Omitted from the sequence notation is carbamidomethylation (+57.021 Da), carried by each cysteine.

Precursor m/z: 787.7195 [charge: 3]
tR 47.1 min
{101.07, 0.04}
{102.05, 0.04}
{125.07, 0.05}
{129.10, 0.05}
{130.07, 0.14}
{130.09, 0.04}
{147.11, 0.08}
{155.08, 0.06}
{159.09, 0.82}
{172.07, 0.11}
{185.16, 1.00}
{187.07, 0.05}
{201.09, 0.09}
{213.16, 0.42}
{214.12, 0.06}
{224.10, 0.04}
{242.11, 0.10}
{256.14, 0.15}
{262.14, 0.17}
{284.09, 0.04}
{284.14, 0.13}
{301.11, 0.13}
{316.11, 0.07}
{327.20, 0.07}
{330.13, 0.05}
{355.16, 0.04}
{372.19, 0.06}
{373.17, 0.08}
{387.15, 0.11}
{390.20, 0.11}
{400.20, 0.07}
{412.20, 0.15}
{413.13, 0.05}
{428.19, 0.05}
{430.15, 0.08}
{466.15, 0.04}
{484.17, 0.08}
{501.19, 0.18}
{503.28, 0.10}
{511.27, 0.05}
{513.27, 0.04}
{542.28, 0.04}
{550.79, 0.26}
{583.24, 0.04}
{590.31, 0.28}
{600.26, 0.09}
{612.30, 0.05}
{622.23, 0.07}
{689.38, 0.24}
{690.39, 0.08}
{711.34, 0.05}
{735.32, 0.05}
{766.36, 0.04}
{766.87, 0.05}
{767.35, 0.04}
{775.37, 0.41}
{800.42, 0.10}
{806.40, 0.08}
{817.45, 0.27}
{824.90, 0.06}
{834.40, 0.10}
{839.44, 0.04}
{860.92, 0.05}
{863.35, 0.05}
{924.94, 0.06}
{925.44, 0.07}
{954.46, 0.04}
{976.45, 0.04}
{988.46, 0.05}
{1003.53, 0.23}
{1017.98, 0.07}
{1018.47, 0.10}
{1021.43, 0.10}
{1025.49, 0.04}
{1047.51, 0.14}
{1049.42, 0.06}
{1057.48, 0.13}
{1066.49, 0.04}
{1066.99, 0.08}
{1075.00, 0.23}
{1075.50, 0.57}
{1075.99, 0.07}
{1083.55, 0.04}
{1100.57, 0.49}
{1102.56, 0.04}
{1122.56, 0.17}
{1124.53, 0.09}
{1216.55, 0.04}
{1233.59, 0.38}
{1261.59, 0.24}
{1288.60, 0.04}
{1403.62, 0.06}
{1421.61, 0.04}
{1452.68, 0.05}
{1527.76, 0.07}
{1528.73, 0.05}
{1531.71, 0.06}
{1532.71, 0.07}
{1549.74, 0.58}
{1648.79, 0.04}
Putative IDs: no confident match

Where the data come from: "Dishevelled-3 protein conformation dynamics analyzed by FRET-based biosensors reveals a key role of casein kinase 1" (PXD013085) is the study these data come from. The sample was prepared from Homo sapiens. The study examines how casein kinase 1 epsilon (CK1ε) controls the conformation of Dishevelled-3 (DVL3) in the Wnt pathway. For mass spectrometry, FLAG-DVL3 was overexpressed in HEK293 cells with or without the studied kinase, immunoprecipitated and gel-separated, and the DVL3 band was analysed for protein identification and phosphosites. Sample details: strain: HEK293; material: immunoprecipitated FLAG-DVL3 gel band from cells; genotype: FLAG-DVL3 overexpression; extract: TiO2 phosphopeptide enrichment; method: nanoLC-MS/MS DDA HCD, 65 min gradient. Protease for the digest: trypsin. MS2 fragmentation method: HCD.